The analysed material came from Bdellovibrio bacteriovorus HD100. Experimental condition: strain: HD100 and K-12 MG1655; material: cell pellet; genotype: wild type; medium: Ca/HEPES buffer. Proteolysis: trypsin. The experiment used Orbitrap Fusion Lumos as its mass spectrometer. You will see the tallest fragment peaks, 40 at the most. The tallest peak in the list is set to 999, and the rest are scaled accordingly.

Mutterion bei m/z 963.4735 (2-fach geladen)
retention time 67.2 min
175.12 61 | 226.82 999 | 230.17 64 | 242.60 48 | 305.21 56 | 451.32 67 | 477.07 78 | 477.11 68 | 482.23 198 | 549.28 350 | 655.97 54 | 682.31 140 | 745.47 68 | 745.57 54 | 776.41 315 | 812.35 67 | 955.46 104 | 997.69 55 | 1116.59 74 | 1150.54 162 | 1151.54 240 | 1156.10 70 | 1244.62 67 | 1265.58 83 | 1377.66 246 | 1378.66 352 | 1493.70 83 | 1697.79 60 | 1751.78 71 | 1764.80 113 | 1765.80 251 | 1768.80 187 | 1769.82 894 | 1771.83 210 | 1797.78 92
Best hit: [+304.2071]-EDLNPIEEAEGYSR (90%)
Modifications: a TMTpro tag on the N-terminus | Molecular formula: C76[13C]7H129N19[15N]2O31 | Intensity explained: 32% | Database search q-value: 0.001 | Source protein: Chromosome partitioning protein (parB, Q6MGM0) | Protein positions: 168-181 | Neutral mass: 1924.932 Da
What each peak is: y1 (175.12); intact tag (305.21); y4 (482.23); b2 (549.28); y6 (682.31); b4 (776.41); y10 (1150.54); b8 (1244.62); y12 (1377.66); y12 isotope (1378.66)